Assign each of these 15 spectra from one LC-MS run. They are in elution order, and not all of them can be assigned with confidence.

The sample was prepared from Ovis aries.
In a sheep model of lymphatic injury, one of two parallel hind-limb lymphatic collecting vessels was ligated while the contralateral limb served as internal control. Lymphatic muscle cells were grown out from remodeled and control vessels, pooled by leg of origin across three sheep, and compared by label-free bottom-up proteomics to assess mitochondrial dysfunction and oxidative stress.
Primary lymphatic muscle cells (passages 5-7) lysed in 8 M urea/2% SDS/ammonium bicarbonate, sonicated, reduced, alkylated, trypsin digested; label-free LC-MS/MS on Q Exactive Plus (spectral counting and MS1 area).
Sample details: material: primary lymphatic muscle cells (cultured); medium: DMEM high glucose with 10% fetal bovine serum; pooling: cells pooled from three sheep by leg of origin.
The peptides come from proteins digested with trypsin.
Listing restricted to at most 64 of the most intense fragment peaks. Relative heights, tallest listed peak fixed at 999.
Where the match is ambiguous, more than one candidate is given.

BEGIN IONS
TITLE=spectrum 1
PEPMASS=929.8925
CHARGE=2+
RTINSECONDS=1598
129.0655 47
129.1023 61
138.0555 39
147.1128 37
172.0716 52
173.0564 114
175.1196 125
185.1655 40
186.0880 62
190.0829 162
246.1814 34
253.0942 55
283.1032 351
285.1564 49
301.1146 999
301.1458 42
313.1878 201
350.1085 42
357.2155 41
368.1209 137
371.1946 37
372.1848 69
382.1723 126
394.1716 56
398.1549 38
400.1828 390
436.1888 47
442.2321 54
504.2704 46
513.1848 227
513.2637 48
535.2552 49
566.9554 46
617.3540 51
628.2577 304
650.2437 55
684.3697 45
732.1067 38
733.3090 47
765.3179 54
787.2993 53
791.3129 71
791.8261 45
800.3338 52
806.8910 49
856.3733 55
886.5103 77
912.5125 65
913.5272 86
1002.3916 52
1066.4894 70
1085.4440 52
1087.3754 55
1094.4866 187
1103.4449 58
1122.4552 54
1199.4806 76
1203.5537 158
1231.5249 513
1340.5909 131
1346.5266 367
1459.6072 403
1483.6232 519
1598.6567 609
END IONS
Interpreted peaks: none made
Possible identities: no confident match

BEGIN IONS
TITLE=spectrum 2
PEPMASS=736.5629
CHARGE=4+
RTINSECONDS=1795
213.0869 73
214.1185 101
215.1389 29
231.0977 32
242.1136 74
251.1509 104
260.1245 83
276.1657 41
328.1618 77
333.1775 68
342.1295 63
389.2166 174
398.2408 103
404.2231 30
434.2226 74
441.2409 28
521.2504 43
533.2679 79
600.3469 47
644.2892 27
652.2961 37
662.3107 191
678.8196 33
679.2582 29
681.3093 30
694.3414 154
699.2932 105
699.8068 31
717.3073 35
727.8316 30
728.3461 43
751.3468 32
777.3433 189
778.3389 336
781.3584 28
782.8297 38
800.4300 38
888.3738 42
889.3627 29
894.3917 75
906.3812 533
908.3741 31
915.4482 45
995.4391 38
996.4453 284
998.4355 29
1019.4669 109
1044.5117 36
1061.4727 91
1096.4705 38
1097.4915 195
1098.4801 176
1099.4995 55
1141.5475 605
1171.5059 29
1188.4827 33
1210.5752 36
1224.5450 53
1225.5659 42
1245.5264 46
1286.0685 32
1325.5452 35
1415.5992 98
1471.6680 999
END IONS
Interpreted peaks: [(276.1657, "y2"), (404.2231, "y3"), (533.2679, "y4"), (662.3107, "y5"), (717.3073, "b12(2+)"), (777.3433, "y6"), (782.8297, "b13(2+)"), (888.3738, "y7-H2O"), (889.3627, "y7-NH3"), (906.3812, "y7"), (1019.4669, "y8"), (1245.5264, "b10"), (1325.5452, "b23-H2O(2+)"), (1415.5992, "b12-H2O")]
Possible identities:
- KREEEEEEEGSTMN(deam)GSTIEDEEQTR: 85%
- KREEEEEEEGSTMNGSTIEDEEQTR selected as M+1: 5%
Modified residues: deamidation on N14
Mass error: +0.6 ppm
Backbone bonds with an ion: 10 of 24

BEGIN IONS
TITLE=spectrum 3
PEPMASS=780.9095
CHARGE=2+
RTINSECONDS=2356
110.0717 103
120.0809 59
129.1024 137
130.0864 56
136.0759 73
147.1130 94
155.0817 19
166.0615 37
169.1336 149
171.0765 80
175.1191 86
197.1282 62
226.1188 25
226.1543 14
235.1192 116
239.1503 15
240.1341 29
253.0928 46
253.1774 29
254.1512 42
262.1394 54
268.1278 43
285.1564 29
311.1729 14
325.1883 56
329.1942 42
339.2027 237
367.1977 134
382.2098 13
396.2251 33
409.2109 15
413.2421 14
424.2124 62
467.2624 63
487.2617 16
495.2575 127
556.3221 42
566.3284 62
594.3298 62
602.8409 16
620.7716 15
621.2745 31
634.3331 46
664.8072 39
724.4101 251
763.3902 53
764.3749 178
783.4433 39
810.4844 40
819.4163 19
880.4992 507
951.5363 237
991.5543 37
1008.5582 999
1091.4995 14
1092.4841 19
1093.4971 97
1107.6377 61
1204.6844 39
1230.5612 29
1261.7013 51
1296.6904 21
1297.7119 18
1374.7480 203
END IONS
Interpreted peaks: [(155.0817, "int GP"), (169.1336, "int PV-CO"), (171.0765, "int P(ox)G"), (175.1191, "y1"), (197.1282, "int PV"), (226.1188, "int GPA"), (254.1512, "int GPV"), (268.1278, "int P(ox)GP"), (285.1564, "int GAVG"), (311.1729, "int GPVG"), (325.1883, "int PVGA"), (329.1942, "y3"), (367.1977, "int P(ox)GPV"), (396.2251, "int PAGAV"), (495.2575, "int P(ox)GPVGA"), (556.3221, "y6"), (594.3298, "y14-NH3(2+)"), (602.8409, "y14(2+)"), (724.4101, "y8"), (880.4992, "y10"), (951.5363, "y11"), (1008.5582, "y12"), (1204.6844, "y14"), (1261.7013, "y15"), (1374.7480, "y16")]
Possible identities:
- GEP(ox)GPVGAVGPAGAVGPR: 90%
Modified residues: oxidation on P3
Mass error: -0.7 ppm
Backbone bonds with an ion: 10 of 17
Source protein: Collagen type I alpha 2 chain (COL1A2, A0AC11C1N4)

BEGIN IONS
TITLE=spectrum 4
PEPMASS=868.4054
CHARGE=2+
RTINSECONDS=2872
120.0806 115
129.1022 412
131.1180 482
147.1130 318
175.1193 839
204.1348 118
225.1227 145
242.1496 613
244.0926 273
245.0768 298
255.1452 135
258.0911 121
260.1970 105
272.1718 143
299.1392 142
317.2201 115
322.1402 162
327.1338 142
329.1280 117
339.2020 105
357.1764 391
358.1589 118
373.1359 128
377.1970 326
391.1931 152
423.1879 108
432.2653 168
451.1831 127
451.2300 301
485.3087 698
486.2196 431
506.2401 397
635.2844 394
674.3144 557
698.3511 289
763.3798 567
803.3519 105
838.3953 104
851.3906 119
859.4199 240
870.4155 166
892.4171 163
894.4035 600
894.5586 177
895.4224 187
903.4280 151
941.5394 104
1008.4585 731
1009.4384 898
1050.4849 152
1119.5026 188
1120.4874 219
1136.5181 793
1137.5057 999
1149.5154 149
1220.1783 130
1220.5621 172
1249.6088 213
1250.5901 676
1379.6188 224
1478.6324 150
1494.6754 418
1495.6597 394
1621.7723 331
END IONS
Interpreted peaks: [(175.1193, "y1"), (225.1227, "b2-NH3"), (242.1496, "b2"), (244.0926, "int QD"), (245.0768, "int DE"), (357.1764, "b3"), (358.1589, "int DEI"), (373.1359, "int QDE"), (377.1970, "y3"), (486.2196, "b4"), (506.2401, "y4"), (635.2844, "y5"), (763.3798, "y6"), (803.3519, "y13-NH3(2+)"), (894.4035, "y7"), (1009.4384, "y8"), (1119.5026, "y9-H2O"), (1120.4874, "y9-NH3"), (1137.5057, "y9"), (1250.5901, "y10"), (1379.6188, "y11"), (1494.6754, "y12")]
Possible identities:
- LQDEIQN(deam)MKEEMAR: 85%
- LQDEIQ(deam)NMKEEMAR: 10%
Modified residues: deamidation on N7
Mass error: +2.6 ppm
Backbone bonds with an ion: 11 of 13

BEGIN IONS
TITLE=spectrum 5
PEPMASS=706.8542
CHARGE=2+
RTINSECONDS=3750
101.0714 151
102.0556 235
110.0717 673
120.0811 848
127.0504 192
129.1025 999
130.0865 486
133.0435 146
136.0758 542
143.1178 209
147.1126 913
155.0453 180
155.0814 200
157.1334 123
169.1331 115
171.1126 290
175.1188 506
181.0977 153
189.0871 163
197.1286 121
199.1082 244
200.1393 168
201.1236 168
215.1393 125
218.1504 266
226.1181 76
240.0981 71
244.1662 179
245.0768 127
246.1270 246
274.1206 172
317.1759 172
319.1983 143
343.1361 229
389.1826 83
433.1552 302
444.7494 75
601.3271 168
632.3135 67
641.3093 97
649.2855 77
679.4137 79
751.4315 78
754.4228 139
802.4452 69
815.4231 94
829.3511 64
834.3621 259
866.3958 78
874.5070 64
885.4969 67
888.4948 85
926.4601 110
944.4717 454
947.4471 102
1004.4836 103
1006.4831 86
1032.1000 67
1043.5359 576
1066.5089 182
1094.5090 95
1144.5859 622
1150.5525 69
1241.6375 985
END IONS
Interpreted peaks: [(102.0556, "immonium E"), (120.0811, "immonium F"), (129.1025, "y1-H2O"), (130.0865, "y1-NH3"), (147.1126, "y1"), (155.0453, "b2-NH3"), (171.1126, "int PT-CO"), (181.0977, "int PT-H2O"), (199.1082, "int PT"), (200.1393, "y2-H2O"), (201.1236, "y2-NH3"), (218.1504, "y2"), (319.1983, "y3"), (815.4231, "y7"), (834.3621, "b8"), (926.4601, "y8-H2O"), (944.4717, "y8"), (947.4471, "b9"), (1043.5359, "y9"), (1094.5090, "b10"), (1144.5859, "y10"), (1241.6375, "y11")]
Possible identities:
- GNPTVEVDLFTAK, carrying a sodium ion in place of a proton (+21.982 Da) at an undetermined site: 90%

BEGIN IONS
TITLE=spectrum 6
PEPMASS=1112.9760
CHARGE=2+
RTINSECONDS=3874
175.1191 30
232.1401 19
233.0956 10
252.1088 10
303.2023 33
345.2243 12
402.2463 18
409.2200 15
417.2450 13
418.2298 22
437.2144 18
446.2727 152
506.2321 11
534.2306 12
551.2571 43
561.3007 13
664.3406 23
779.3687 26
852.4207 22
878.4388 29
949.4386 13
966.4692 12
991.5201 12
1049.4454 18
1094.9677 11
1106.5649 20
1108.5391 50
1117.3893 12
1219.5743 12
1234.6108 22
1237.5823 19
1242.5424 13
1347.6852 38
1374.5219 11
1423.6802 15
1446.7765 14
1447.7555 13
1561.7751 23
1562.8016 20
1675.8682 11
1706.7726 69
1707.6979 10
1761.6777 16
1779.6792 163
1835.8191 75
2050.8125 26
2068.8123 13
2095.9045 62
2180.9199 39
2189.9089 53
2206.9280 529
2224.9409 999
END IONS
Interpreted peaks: [(175.1191, "y1"), (232.1401, "y2"), (233.0956, "a2"), (345.2243, "y3"), (446.2727, "y4"), (561.3007, "y5"), (852.4207, "y7"), (949.4386, "y8-NH3"), (966.4692, "y8"), (1108.5391, "y10"), (1219.5743, "y11-H2O"), (1237.5823, "y11"), (1423.6802, "y13"), (1761.6777, "b15-H2O"), (1779.6792, "b15"), (1835.8191, "y16"), (2095.9045, "y18"), (2224.9409, "prec")]
Possible identities:
- EMEENFSVEAANYQDTIGR + a sodium ion in place of a proton (+21.982 Da) (site open): 90%

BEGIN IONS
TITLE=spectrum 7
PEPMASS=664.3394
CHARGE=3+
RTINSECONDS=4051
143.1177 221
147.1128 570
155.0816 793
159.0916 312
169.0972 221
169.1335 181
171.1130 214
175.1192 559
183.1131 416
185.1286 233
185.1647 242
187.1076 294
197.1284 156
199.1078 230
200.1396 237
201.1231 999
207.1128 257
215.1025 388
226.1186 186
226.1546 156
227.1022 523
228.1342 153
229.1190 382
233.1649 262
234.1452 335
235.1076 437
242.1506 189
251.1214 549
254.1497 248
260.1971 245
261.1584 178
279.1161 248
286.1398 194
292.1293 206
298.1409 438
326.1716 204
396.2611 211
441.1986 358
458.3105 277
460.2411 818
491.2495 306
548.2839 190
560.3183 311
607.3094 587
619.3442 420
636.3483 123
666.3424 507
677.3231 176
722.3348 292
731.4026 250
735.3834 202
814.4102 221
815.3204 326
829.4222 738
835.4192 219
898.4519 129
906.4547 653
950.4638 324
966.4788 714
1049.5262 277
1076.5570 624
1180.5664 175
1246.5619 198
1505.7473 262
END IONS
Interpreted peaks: [(147.1128, "y1"), (159.0916, "immonium W"), (187.1076, "a2"), (215.1025, "b2"), (260.1971, "y2"), (560.3183, "y4"), (829.4222, "y7"), (966.4788, "y8"), (1180.5664, "y10"), (1505.7473, "y13")]
Possible identities:
- VDLSAPEVDVHGPDWNLK: 90%
Modified residues: none
Mass error: +8.4 ppm
Backbone bonds with an ion: 8 of 17

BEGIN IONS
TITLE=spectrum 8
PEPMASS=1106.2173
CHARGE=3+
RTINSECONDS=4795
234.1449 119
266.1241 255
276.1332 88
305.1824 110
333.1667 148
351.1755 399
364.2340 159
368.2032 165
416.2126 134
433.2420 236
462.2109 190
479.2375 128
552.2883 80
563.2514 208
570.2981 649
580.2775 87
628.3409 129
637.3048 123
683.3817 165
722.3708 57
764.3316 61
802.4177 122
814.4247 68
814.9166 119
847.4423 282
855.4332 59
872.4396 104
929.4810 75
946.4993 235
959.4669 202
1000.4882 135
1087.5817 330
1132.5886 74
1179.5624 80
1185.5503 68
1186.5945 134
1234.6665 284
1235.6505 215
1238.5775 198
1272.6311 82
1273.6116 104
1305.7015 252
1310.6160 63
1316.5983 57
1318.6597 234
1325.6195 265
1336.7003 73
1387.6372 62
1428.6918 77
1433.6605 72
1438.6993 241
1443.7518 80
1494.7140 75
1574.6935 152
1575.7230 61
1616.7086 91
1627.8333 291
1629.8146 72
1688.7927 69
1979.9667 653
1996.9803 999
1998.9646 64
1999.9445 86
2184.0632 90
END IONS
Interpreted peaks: [(266.1241, "int HQ"), (305.1824, "y3"), (333.1667, "b3-H2O"), (351.1755, "b3"), (364.2340, "int LIH"), (416.2126, "y4-NH3"), (433.2420, "y4"), (462.2109, "b4-NH3"), (479.2375, "b4"), (552.2883, "y5-H2O"), (563.2514, "b5-NH3"), (570.2981, "y5"), (580.2775, "b5"), (637.3048, "b6"), (683.3817, "y6"), (814.4247, "y14(2+)"), (847.4423, "b8"), (929.4810, "b9-NH3"), (946.4993, "b9"), (1087.5817, "y9"), (1132.5886, "b10"), (1185.5503, "y21(2+)"), (1234.6665, "y10"), (1305.7015, "y11"), (1318.6597, "b12"), (1433.6605, "b26-NH3(2+)"), (1627.8333, "y14"), (1688.7927, "b16"), (1979.9667, "y18-H2O"), (2184.0632, "y20")]
Possible identities:
- VNHQTGPIVWGEPGTN(deam)GQHAFYQLIHQGTK selected as M+1: 85%
Modified residues: deamidation on N16
Backbone bonds with an ion: 16 of 29

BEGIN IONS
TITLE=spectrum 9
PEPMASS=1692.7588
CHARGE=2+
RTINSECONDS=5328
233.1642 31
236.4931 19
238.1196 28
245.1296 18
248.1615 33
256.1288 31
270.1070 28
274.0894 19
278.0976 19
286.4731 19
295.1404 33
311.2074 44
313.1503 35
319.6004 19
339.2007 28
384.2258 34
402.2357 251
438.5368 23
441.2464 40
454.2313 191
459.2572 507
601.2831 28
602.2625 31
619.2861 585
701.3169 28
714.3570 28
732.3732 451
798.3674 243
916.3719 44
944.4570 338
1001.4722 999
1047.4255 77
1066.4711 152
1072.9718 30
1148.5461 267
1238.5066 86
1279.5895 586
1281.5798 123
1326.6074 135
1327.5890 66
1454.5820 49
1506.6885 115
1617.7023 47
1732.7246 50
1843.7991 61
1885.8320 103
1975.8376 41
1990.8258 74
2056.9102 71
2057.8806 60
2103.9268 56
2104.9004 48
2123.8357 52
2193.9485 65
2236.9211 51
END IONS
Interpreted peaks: [(233.1642, "a2"), (238.1196, "int PGT-H2O"), (245.1296, "int FP"), (248.1615, "y2"), (256.1288, "int PGT"), (270.1070, "int GPD"), (313.1503, "int GPGT"), (339.2007, "int PAGL"), (384.2258, "y4-H2O"), (402.2357, "y4"), (441.2464, "y5-H2O"), (454.2313, "int PAGLD"), (459.2572, "y5"), (601.2831, "y6-H2O"), (602.2625, "y6-NH3"), (619.2861, "y6"), (714.3570, "y7-H2O"), (732.3732, "y7"), (944.4570, "y9"), (1001.4722, "y10"), (1148.5461, "y11"), (1279.5895, "y12"), (1326.6074, "b12"), (1506.6885, "y14"), (1885.8320, "y17"), (2057.8806, "y19"), (2104.9004, "b19")]
Possible identities:
- LFPAGLDQTDMHGDSEYNIMFGPDIC(cam)GPGTK selected as M+1: 90%
Modified residues: carbamidomethylation on C26
Backbone bonds with an ion: 12 of 30

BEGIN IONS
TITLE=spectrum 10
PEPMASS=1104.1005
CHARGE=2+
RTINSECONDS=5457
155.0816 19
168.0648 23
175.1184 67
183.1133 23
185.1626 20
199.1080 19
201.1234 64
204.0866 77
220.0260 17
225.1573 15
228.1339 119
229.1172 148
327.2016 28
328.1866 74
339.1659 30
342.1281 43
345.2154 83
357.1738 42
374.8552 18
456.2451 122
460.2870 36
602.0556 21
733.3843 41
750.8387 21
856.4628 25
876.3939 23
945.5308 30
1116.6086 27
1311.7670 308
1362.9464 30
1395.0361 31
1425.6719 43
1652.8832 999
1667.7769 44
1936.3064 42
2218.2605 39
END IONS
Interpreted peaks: [(175.1184, "y1"), (201.1234, "a2"), (228.1339, "int VQ"), (229.1172, "b2"), (327.2016, "int VQV"), (328.1866, "b3"), (339.1659, "int EVQ-H2O"), (342.1281, "int PED"), (357.1738, "int EVQ"), (456.2451, "b4"), (460.2870, "y4"), (733.3843, "y7"), (945.5308, "y9"), (1311.7670, "y13"), (1652.8832, "y16")]
Possible identities:
- VEVQVPEDPVVALVGTDATLR: 90%
Modified residues: none
Mass error: +0.9 ppm
Backbone bonds with an ion: 9 of 20
Cleavage: one end was not made by the enzyme

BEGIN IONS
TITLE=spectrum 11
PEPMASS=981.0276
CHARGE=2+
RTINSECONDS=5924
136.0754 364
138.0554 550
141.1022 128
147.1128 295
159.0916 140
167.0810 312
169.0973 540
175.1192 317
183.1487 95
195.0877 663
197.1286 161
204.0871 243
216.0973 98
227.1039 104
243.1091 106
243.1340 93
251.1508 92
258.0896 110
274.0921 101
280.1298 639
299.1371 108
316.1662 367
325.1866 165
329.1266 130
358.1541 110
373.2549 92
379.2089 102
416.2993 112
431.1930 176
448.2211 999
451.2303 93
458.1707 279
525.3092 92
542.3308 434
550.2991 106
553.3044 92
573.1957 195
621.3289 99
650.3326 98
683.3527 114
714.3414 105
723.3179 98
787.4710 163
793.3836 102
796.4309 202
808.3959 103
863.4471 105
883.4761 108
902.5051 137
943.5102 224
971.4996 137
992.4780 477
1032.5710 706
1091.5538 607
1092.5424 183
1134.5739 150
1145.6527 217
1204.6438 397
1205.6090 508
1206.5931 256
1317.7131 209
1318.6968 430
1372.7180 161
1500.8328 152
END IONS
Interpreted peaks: [(243.1091, "int AGN"), (251.1508, "b2"), (280.1298, "y2"), (316.1662, "int PAF"), (431.1930, "y4-NH3"), (448.2211, "y4"), (550.2991, "b5"), (621.3289, "b6"), (863.4471, "b9"), (992.4780, "b10"), (1091.5538, "b11"), (1204.6438, "b12"), (1317.7131, "b13")]
Possible identities:
- HIADLAGNAEVILPVPAFN: 99%
Modified residues: none
Mass error: -0.6 ppm
Backbone bonds with an ion: 10 of 18
Cleavage: one end was not made by the enzyme

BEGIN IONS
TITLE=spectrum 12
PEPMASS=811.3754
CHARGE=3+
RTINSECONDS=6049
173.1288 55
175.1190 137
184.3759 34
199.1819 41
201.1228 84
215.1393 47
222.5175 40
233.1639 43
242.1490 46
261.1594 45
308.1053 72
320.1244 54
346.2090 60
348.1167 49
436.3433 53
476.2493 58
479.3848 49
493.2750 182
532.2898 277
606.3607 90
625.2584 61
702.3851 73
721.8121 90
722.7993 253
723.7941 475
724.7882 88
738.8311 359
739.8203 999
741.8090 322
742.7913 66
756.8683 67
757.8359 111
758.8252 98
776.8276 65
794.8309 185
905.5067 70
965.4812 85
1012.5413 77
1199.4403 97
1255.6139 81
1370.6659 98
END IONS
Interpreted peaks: [(308.1053, "b2"), (346.2090, "y3"), (476.2493, "y4-NH3"), (493.2750, "y4"), (606.3607, "y5"), (905.5067, "y8")]
Possible identities:
- FC(cam)LEGMEESGSEGLDALIFAQK selected as M+1: 60%

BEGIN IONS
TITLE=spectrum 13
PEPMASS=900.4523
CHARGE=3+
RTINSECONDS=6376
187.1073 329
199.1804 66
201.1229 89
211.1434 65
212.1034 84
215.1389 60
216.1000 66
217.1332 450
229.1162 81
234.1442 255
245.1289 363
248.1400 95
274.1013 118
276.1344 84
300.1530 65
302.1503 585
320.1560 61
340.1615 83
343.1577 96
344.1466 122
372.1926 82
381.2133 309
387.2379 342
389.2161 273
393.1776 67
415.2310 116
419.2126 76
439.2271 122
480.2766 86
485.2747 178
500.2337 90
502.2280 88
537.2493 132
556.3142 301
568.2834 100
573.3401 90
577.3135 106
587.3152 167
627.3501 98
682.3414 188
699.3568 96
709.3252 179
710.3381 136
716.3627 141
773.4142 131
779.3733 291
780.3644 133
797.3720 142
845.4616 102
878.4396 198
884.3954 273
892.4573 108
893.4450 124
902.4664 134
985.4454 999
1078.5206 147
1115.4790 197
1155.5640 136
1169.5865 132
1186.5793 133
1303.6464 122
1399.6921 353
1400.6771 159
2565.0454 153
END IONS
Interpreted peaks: [(234.1442, "y2"), (248.1400, "a2"), (276.1344, "b2"), (300.1530, "int AID"), (302.1503, "int PFG"), (344.1466, "int IDD"), (372.1926, "b3-NH3"), (381.2133, "y3"), (389.2161, "b3"), (415.2310, "int IPFG"), (480.2766, "y4"), (485.2747, "b4-NH3"), (556.3142, "b5-NH3"), (573.3401, "b5"), (627.3501, "b6-NH3"), (682.3414, "y6"), (773.4142, "b7"), (797.3720, "y7"), (884.3954, "y8"), (985.4454, "y9"), (1155.5640, "y11"), (1169.5865, "b11-H2O"), (1399.6921, "y13")]
Possible identities:
- QFLLAAEAIDDIPFGITSN(deam)SDVFSK: 99%
Modified residues: deamidation on N19
Mass error: -1.0 ppm
Backbone bonds with an ion: 13 of 24

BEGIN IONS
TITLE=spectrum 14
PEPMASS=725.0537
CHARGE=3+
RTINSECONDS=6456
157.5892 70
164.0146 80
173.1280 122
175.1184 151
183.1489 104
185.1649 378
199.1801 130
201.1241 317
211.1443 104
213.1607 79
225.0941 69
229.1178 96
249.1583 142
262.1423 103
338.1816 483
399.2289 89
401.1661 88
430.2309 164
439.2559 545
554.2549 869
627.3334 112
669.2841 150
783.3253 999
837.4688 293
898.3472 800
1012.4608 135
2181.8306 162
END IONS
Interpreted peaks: [(175.1184, "y1"), (183.1489, "int PL-CO"), (185.1649, "a2"), (201.1241, "int LD-CO"), (211.1443, "int PL"), (213.1607, "b2"), (229.1178, "int LD"), (338.1816, "y2"), (401.1661, "int DIGD"), (439.2559, "int PLLD"), (554.2549, "y4"), (669.2841, "y5"), (783.3253, "y7"), (898.3472, "y8")]
Possible identities:
- LVPLLDIGDIIIDGGN(deam)SEYR: 90%
Modified residues: deamidation on N16
Mass error: +3.6 ppm
Backbone bonds with an ion: 7 of 19

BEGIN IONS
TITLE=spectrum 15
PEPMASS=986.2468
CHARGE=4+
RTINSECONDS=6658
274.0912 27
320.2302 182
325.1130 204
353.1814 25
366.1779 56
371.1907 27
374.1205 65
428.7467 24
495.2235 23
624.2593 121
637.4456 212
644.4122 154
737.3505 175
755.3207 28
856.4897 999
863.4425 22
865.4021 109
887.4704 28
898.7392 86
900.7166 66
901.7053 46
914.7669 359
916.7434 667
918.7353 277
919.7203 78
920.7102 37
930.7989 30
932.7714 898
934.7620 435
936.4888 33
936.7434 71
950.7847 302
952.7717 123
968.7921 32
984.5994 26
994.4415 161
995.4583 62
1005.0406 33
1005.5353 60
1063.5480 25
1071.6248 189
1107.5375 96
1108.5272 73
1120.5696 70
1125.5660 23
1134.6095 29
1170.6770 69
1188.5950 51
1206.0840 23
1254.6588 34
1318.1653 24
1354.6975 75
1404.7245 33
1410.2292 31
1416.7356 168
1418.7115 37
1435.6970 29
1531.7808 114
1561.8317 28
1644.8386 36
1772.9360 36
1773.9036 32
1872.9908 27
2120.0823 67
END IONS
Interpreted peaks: [(353.1814, "int EIQ-H2O"), (366.1779, "b3"), (371.1907, "int EIQ"), (374.1205, "int DEE"), (428.7467, "y8(2+)"), (495.2235, "b4"), (624.2593, "b5"), (644.4122, "y6"), (737.3505, "b6"), (856.4897, "y8"), (865.4021, "b7"), (936.4888, "y17(2+)"), (984.5994, "y9"), (994.4415, "b8"), (1005.0406, "y18(2+)"), (1005.5353, "y18(2+) M+1"), (1071.6248, "y10"), (1107.5375, "b9"), (1170.6770, "y11"), (1188.5950, "y21-H2O(2+)"), (1318.1653, "y23(2+)"), (1416.7356, "y13"), (1435.6970, "b24(2+)"), (1531.7808, "y14"), (1644.8386, "y15"), (1772.9360, "y16"), (2120.0823, "y19-NH3")]
Possible identities:
- LHDEEIQELQAQIQEQHVQIDMDVSKPDLTAALR selected as M+1: 55%
- LHDEEIQELQAQIQEQHVQ(deam)IDMDVSKPDLTAALR: 20%
- LHDEEIQELQAQIQEQ(deam)HVQIDMDVSKPDLTAALR: 5%